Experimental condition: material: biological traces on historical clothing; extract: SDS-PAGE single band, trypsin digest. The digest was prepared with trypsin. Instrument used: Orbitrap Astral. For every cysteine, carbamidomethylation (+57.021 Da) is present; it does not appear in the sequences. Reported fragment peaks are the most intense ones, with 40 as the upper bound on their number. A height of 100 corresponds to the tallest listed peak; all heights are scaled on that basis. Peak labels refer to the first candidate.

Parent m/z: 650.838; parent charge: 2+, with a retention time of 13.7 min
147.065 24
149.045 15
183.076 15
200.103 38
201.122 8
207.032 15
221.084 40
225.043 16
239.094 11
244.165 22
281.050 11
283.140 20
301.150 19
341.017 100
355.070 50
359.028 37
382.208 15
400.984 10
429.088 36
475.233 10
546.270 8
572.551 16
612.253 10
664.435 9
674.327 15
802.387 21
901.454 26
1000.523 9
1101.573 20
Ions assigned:
183.076 b2-NH3
200.103 b2
244.165 y2
283.140 b3-H2O
301.150 b3
382.208 b4-H2O
475.233 y4
546.270 y5
674.327 y6
802.387 y7
901.454 y8
1000.523 y9
1101.573 y10
Possible sequences:
* AQTVVQQACAPK - 99%
Chemical formula: C54H93N17O18S
Calculated mass: 1299.6605 Da
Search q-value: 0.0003
Measured neutral mass: 1299.661 Da